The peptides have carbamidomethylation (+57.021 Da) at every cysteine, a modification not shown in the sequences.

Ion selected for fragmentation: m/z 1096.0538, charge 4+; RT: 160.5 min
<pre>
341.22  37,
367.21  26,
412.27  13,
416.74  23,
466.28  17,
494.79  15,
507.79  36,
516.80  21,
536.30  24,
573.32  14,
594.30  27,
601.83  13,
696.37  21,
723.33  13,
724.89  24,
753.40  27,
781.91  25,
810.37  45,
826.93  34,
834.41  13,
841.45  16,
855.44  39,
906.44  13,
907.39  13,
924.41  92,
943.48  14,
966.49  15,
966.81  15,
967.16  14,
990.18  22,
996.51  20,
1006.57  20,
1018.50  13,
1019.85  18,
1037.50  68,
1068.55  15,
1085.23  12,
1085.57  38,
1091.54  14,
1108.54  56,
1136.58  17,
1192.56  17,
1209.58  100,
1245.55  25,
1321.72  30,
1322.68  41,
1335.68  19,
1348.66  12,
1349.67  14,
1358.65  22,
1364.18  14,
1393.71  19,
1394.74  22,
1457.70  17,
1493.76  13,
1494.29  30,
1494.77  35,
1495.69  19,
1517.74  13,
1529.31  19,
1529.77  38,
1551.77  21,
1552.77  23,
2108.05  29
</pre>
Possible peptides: unknown
Precursor neutral mass: 4380.186 Da

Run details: Source species: Mus musculus. Conditions of this sample: genotype: wild type. For digestion, trypsin was used. Instrument: Q Exactive Plus; fragmentation: HCD.